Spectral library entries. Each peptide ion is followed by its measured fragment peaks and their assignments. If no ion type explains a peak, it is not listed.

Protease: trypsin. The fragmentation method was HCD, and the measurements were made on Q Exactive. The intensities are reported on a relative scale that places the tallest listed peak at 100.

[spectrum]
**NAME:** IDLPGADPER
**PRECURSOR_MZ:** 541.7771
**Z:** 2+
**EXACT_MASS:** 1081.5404
84.045 / 5 = immonium E-H2O
86.097 / 100 = immonium L/I
102.055 / 1 = immonium E
112.087 / 1 = immonium R-NH3
155.081 / 5 = int(PG)
158.092 / 2 = y1-NH3
175.119 / 18 = y1
183.149 / 4 = int(LP-CO)
201.123 / 11 = a2
211.144 / 3 = int(LP)
213.087 / 2 = int(DP)
226.119 / 3 = int(PGA)
229.118 / 39 = b2
341.145 / 10 = int(PGAD)
342.202 / 5 = b3
371.180 / 65 = y7 2+
401.214 / 39 = y3
427.721 / 10 = y8 2+
516.242 / 4 = y4
587.279 / 3 = y5
644.299 / 22 = y6
741.352 / 80 = y7
854.436 / 5 = y8
969.465 / 5 = y9
Confidence in the match: 99%

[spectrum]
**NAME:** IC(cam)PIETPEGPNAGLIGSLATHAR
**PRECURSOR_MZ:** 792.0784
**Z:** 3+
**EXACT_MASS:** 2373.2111
175.119 / 8 = y1
183.149 / 29 = int(PI-CO)
211.144 / 17 = int(PI)
246.125 / 16 = a2
246.153 / 6 = y2
274.122 / 48 = b2
283.139 / 6 = int(PNA)
340.188 / 23 = int(PIE)
371.175 / 7 = b3
383.215 / 7 = y3
441.234 / 26 = int(PIET)
463.265 / 9 = y9 2+
484.262 / 16 = b4
555.301 / 18 = y5
689.384 / 8 = y14 2+
701.039 / 16 = y21 3+
717.894 / 14 = y15 2+
754.384 / 5 = y22 3+
755.416 / 13 = y7
812.437 / 73 = y8
821.930 / 5 = y17-H2O 2+
822.432 / 6 = y17-NH3 2+
830.941 / 100 = y17 2+
881.467 / 40 = y18 2+
925.521 / 31 = y9
936.982 / 9 = y19-H2O 2+
945.986 / 20 = y19 2+
1002.532 / 6 = y20 2+
1038.608 / 7 = y10
1042.050 / 9 = y21-H2O 2+
1042.550 / 13 = y21-NH3 2+
1051.057 / 82 = y21 2+
1095.628 / 19 = y11
1377.761 / 8 = y14
1434.780 / 8 = y15
1660.882 / 15 = y17
Confidence in the match: 99%

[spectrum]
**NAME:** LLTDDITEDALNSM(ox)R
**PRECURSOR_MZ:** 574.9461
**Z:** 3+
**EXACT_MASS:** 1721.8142
175.119 / 34 = y1
199.180 / 49 = a2
227.175 / 25 = b2
332.109 / 35 = int(TDD)
345.188 / 10 = y3-CH4SO
346.125 / 19 = int(TED)
409.186 / 24 = y3
445.195 / 16 = int(LTDD)
459.231 / 61 = y4-CH4SO
506.204 / 11 = y4-NH3
523.229 / 100 = y4
540.264 / 15 = b5-H2O
558.280 / 26 = b5
572.315 / 36 = y5-CH4SO
636.312 / 45 = y5
653.347 / 8 = b6-H2O
671.353 / 15 = b6
707.356 / 17 = y6
754.394 / 8 = b7-H2O
758.378 / 20 = y7-CH4SO
822.381 / 23 = y7
887.416 / 8 = y8-CH4SO
951.423 / 12 = y8
988.479 / 5 = a9
1016.482 / 18 = b9
1052.467 / 14 = y9
Confidence in the match: 99%

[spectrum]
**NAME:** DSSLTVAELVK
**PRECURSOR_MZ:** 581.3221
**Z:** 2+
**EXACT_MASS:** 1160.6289
84.081 / 2 = immonium K-NH3
86.097 / 41 = immonium L/I
88.040 / 4 = a1
129.102 / 4 = y1-H2O
130.086 / 7 = y1-NH3
147.113 / 14 = y1
173.128 / 27 = int(SL-CO)
175.071 / 21 = a2
183.113 / 2 = int(SL-H2O)
185.056 / 13 = b2-H2O
201.087 / 2 = int(AE)
201.123 / 10 = int(SL)
203.066 / 16 = b2
215.140 / 3 = int(LT)
246.181 / 8 = y2
272.087 / 69 = b3-H2O
284.161 / 2 = int(SLT-H2O)
290.098 / 15 = b3
300.155 / 5 = int(VAE)
302.171 / 2 = int(SLT)
314.171 / 7 = int(AEL)
359.265 / 10 = y3
375.186 / 4 = a4
385.173 / 12 = b4-H2O
385.243 / 2 = int(LTVA)
401.201 / 7 = int(TVAE)
403.179 / 2 = b4
413.238 / 5 = int(VAEL)
486.219 / 2 = b5-H2O
488.307 / 8 = y4
504.230 / 5 = b5
559.345 / 30 = y5
658.413 / 26 = y6
759.461 / 100 = y7
872.543 / 18 = y8
959.575 / 14 = y9
Confidence in the match: 99%

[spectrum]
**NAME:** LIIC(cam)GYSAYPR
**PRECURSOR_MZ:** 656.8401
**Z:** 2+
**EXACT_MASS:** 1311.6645
112.087 / 8 = immonium R-NH3
133.043 / 5 = immonium C(cam)
136.076 / 9 = immonium Y
159.076 / 5 = int(SA)
175.119 / 18 = y1
199.180 / 100 = a2
227.175 / 85 = b2
246.126 / 8 = int(IC(cam)-CO)
272.172 / 21 = y2
274.122 / 17 = int(IC(cam))
331.144 / 7 = int(IC(cam)G)
340.259 / 7 = b3
387.206 / 5 = int(IIC(cam))
435.237 / 9 = y3
487.212 / 15 = y8 2+
506.274 / 10 = y4
593.304 / 28 = y5
756.364 / 15 = y6
813.388 / 82 = y7
973.418 / 98 = y8
1086.502 / 69 = y9
Confidence in the match: 99%